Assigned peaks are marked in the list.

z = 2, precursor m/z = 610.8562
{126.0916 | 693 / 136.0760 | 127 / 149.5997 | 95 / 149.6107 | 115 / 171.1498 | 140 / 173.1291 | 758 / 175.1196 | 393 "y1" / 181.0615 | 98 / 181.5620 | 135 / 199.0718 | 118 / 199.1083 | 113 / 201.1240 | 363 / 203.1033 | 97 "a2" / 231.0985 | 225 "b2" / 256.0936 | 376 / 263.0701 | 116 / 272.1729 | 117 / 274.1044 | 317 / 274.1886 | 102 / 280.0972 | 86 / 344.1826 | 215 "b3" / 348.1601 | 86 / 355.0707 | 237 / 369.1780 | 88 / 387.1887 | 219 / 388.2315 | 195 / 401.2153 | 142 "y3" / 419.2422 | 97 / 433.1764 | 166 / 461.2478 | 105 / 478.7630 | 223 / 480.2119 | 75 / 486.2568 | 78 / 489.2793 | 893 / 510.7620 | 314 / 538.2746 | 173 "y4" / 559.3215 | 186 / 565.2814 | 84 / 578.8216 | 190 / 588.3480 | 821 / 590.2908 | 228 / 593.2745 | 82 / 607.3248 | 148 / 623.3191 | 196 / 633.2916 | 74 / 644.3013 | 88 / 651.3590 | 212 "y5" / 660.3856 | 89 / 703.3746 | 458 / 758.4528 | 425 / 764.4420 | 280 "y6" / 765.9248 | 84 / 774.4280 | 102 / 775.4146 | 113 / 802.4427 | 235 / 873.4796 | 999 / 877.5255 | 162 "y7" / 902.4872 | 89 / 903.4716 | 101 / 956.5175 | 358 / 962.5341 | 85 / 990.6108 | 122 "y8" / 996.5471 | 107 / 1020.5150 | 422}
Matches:
1) TELILLHPER | highly likely, 90%
Formula: C55H93N15O16
Calculated mass: 1219.6925 Da
Mass error: +4.4 ppm
Explained intensity: 14%
Bond coverage: 7 of 9
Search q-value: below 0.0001
Residues the ladder does not order: T1-E2, P8-E9

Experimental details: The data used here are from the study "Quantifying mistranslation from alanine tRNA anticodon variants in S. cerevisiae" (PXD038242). Material from Saccharomyces cerevisiae was analysed. Conditions of this sample: material: cells; medium: medium lacking leucine and uracil. enzyme=trypsin. Spectra from Orbitrap Eclipse, fragmentation method HCD.